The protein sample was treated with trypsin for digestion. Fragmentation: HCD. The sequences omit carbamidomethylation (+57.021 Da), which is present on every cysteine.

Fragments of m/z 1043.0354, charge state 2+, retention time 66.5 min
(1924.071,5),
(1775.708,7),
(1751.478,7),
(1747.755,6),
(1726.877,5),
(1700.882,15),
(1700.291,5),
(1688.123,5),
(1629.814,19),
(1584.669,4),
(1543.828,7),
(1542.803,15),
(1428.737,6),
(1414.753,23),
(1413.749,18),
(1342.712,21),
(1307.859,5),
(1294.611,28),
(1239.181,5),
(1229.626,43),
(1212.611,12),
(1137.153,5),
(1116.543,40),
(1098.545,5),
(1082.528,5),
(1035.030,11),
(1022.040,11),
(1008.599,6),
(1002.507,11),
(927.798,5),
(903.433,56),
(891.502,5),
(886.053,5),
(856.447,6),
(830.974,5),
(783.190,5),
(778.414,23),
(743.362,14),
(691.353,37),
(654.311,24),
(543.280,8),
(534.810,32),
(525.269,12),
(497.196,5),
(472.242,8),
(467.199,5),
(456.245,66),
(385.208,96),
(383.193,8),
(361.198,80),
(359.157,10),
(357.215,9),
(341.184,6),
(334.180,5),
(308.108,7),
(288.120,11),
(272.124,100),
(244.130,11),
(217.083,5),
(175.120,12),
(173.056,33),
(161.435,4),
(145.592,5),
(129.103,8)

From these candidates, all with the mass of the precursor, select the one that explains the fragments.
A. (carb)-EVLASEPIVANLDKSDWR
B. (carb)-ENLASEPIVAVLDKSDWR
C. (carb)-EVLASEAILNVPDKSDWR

Chosen: C ((carb)-EVLASEAILNVPDKSDWR).

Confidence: 99%
Assignments:
175.120,y1
361.198,y2
691.353,y5
903.433,y7
1002.507,y8
1116.543,y9
1229.626,y10
1342.712,y11
1413.749,y12
1542.803,y13
1629.814,y14
173.056,b1
272.124,b2
385.208,b3
456.245,b4
543.280,b5
743.362,b7
856.447,b8
1212.611,y10-NH3
525.269,b5-H2O
654.311,b6-H2O
244.130,a2
357.215,a3
217.083,int SE
288.120,int ASE
341.184,int PDK
359.157,int ASEA
1414.753,y12 M+1